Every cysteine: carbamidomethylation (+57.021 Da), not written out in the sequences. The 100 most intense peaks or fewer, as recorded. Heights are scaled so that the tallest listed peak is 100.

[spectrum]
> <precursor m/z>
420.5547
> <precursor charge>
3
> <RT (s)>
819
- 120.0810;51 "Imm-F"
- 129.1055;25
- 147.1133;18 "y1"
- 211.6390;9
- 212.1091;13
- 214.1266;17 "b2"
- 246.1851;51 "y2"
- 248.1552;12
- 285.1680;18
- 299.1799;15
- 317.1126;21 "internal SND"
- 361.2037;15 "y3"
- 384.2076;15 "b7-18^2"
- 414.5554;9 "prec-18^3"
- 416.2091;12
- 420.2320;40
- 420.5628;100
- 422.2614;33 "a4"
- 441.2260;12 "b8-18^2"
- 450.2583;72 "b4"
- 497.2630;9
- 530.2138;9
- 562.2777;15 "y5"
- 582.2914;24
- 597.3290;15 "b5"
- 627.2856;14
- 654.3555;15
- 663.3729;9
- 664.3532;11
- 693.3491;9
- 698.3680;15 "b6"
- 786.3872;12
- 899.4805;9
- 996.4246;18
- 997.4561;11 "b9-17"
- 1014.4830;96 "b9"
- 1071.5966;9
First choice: GRVHFTSNDVK (99%)
Molecular formula: C54H86N18O17; Intensity explained: 54%; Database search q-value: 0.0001; Source protein: Coxsackievirus and adenovirus receptor homolog (Cxadr, P97792); Residues: 89-99; Organism: Mus musculus

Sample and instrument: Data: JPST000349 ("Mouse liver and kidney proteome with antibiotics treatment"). Derived from Mus musculus. The proteins underwent trypsin digestion. What were the spectra measured on? TripleTOF 5600.